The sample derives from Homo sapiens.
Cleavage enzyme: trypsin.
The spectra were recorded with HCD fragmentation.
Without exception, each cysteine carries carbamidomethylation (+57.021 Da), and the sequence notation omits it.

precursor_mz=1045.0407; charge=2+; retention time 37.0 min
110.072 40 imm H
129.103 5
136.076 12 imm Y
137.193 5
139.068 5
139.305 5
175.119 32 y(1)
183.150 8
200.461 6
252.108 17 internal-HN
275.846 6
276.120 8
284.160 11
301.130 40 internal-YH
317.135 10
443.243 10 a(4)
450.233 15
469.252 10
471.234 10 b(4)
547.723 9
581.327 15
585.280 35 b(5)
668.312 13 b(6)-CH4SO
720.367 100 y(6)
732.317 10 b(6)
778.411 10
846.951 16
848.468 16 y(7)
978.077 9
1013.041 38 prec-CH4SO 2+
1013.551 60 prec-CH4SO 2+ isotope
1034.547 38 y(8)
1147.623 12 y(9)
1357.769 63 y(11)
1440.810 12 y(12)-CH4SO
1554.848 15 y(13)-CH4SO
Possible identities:
  AVYHNM(ox)PLIWKPGYLDR | 99%
Modified residues: oxidation on M6; Formula: C98H145N25O24S; Calculated monoisotopic mass: 2088.0615 Da; Precursor mass error: +2.6 ppm; Explained intensity: 79%; Taxon: Homo sapiens; Order not shown by the fragments: A1-H4, P7-L8, P12-D16